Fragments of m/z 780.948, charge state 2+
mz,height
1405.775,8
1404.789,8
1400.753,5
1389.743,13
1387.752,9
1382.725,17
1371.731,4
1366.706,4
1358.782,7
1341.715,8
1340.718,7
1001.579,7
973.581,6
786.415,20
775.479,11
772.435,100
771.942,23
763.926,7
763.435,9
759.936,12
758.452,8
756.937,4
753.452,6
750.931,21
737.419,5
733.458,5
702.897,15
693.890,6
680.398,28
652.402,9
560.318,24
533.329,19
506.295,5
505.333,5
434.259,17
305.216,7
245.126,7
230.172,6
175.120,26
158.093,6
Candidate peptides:
1) (tmtpro)-NSLRPEGLGASR: highly likely
PTMs: a TMTpro tag on the N-terminus
Molecular formula: C59[13C]7H114N20[15N]2O21
Calculated monoisotopic mass: 1559.8704 Da
Explained intensity: 49%
Cleavages seen: 4 of 11
Organism: Mus musculus
Observed mass: 1559.881 Da
Residues the ladder does not order: N1-S2, L3-R4, P5-E6, G7-S11
Interpreted peaks:
- 175.120: y1
- 560.318: y6
- 786.415: y8
- 506.295: b2
- 775.479: b4
- 1001.579: b6
- 693.890: b11(2+)
- 158.093: y1-NH3
- 245.126: y2-NH3
- 758.452: b4-NH3
- 973.581: a6
- 771.942: p-H2O(2+)
- 772.435: p-NH3(2+)
- 305.216: cleaved tag

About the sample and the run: This sample is of Mus musculus origin. Experimental condition: run type: fraction series; material: cerebellum; fraction: 64. Digestion: trypsin. Mass spectrometer Orbitrap Exploris 480, fragmentation HCD.